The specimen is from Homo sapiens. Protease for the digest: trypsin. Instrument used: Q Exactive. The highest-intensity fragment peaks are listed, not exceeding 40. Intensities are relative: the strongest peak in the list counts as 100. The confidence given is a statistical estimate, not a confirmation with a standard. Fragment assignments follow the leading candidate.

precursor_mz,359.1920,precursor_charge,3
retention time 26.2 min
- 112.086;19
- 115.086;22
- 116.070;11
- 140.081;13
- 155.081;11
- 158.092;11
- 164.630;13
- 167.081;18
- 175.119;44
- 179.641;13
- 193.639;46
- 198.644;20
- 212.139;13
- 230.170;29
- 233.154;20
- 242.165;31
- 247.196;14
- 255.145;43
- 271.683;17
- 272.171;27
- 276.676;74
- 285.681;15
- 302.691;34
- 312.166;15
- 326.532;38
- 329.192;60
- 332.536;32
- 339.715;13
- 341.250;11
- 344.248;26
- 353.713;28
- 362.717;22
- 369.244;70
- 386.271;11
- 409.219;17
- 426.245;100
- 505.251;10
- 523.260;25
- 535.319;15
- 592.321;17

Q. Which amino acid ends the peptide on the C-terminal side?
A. Arginine, R.

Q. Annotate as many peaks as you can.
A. immonium R-NH3 = 112.086, internal PG = 155.081, y1-NH3 = 158.092, y1 = 175.119, b1 2+ = 193.639, intact tag = 230.170, b2 2+ = 242.165, y2-NH3 = 255.145, y2 = 272.171, b3-H3PO4 2+ = 276.676, y3-NH3 = 312.166, precursor-H3PO4 3+ = 326.532, y3 = 329.192, b5-H3PO4 2+ = 353.713, b1 = 386.271, y4-NH3 = 409.219, y4 = 426.245, y6-H3PO4 = 592.321

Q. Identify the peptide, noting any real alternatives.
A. [+229.1629]-RPS[+79.9663]PGPR
Confidence: 0.99

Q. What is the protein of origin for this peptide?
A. Katanin p60 ATPase-containing subunit A1 (KATNA1, O75449), residues 107 to 113.

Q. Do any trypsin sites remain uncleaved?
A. None were missed.

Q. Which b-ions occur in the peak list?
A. b1 and b2.